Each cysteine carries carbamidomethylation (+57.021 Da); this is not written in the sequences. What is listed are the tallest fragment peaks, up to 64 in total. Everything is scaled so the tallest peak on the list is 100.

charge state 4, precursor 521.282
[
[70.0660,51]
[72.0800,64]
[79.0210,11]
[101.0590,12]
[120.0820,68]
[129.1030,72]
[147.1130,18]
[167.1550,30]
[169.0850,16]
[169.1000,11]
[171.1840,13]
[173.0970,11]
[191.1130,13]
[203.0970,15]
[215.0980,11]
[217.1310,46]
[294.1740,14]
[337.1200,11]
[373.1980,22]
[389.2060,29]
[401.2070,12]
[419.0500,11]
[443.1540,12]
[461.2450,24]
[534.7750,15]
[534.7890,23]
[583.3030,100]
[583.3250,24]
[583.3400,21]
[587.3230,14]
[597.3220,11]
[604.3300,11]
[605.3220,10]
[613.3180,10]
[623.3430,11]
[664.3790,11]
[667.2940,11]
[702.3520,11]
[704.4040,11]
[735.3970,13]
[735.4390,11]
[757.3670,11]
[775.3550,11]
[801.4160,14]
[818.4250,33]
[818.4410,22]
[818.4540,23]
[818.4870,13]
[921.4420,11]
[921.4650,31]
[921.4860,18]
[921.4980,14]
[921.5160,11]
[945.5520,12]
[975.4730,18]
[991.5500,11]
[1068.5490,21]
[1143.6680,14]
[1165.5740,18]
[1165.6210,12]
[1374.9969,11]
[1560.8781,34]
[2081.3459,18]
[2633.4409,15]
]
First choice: VDVKYVNVPFGEAQNKFK
Assignment confidence: 0.99
Modified residues: none | Calculated mass: 2081.0946 Da | Explained intensity: 45% | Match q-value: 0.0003 | Observed mass: 2081.099 Da | Stretches of unproven order: V1-D2, V3-Y5, G11-A13, Q14-F17
Labelled peaks:
* 583.3030 = y10^2
* 129.1030 = y1-H2O
* 120.0820 = imm. F
* 72.0800 = imm. V
* 70.0660 = imm. P
* 389.2060 = y10^3
* 461.2450 = y8^2
* 818.4410 = b7
* 1068.5490 = y9
* 147.1130 = y1
* 921.4860 = y8
* 534.7750 = y9^2
* 587.3230 = b5-H2O
* 801.4160 = b7-NH3
* 401.2070 = b7-NH3^2
* 704.4040 = b6
* 664.3790 = y5
* 623.3430 = y16^3
* 605.3220 = b5

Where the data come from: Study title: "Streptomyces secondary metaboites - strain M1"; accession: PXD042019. Sample source (organism): Streptomyces globisporus. Enzyme: trypsin. Instrument | TripleTOF 5600.